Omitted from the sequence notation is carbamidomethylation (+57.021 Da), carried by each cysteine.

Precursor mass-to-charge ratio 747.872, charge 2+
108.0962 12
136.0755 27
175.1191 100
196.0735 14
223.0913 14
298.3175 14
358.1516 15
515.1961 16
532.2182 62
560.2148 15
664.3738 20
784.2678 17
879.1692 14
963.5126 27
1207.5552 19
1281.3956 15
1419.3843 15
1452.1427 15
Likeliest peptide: RMEDALDNYVIR 90%
Mods: none
Chemical formula: C63H103N19O21S
Explained intensity: 63%
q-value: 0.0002
Organism: Mus musculus
Ions assigned:
175.12  y1
664.37  y5
963.51  y8
532.22  b4
1207.56  b10
515.20  b4-NH3
136.08  immonium Y

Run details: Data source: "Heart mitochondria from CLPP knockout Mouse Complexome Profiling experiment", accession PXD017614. Species of origin: Mus musculus. Experimental condition: material: heart mitochondria; extract: digitonin, BN-PAGE gel slices. Proteolytic enzyme: trypsin. Recorded on Q Exactive. Note that fragments of known charge are reported as if singly charged.